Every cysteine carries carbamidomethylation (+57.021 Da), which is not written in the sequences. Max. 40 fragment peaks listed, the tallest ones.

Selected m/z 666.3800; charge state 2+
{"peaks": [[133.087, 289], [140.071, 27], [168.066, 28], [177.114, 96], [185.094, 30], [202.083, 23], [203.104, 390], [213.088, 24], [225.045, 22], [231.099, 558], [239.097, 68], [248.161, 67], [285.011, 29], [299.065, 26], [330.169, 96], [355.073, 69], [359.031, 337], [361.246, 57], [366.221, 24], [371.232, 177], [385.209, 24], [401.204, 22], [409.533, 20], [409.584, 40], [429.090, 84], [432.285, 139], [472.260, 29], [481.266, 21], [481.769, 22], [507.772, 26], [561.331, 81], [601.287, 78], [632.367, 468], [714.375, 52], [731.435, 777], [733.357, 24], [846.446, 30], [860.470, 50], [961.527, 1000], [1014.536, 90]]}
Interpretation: [Carbamyl]-AKKTEVAEALTK [0.90]
PTMs: carbamylation on the N-terminus; Formula: C57H102N16O20; Monoisotopic mass: 1330.7456 Da; Matched intensity: 70%; Cleavages seen: 8 of 11; Protein's organism: Homo sapiens; Precursor neutral mass: 1330.745 Da
Fragment ions:
961.527: y9
731.435: y7
231.099: int. TE
632.367: y6
203.104: int. TE-CO
432.285: y4
330.169: int. TEV
561.331: y5
248.161: y2
361.246: y3
860.470: y8
472.260: y9-H2O^2
385.209: int. AEAL
213.088: int. TE-H2O
366.221: y7^2
481.769: y9^2 isotope
401.204: int. TEVA
481.266: y9^2

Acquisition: Sample from Homo sapiens. The experiment used HCD for fragmentation.